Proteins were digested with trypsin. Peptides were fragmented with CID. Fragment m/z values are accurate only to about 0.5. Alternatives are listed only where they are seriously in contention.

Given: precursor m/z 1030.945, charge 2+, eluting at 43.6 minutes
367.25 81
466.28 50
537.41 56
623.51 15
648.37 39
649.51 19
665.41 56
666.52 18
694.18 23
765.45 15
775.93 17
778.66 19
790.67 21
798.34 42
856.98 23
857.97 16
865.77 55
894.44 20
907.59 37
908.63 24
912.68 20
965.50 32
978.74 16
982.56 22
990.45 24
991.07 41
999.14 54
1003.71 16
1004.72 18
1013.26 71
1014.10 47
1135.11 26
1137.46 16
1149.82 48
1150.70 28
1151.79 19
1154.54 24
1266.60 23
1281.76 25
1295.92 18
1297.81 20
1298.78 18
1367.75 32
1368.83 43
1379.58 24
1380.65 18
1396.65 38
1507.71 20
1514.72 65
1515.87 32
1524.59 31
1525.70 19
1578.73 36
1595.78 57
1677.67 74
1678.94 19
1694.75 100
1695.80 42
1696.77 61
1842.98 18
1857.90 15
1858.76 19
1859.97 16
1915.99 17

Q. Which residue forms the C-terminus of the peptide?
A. Lysine, written K.

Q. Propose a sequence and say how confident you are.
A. DTDSQM[Oxidation]AM[Oxidation]NQEIQAVYGK (prob. 99%)

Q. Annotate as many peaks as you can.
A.
  1694.75 b15
  367.25 y3
  1514.72 y13
  1595.78 b14
  665.41 y6
  537.41 y5
  865.77 y15²⁺
  466.28 y4
  1149.82 y10
  1695.80 b15+i
  1396.65 b12
  907.59 y8
  1578.73 b14-NH3
  1515.87 y13+i
  1367.75 y12
  1524.59 b13
  1150.70 y10+i
  908.63 y8+i
  1379.58 b12-NH3
  1154.54 b10
  1266.60 b11-NH3
  694.18 b6
  1507.71 b13-NH3
  894.44 b8-H2O
  1858.76 b16+i
  778.66 y7
  1525.70 b13+i
  1380.65 b12-NH3+i
  666.52 y6+i
  1137.46 b10-NH3
  1857.90 b16
  765.45 b7

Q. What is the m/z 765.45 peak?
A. The ion at m/z 765.45 is b7, corresponding to the first 7 residues (DTDSQMA), charge 1+.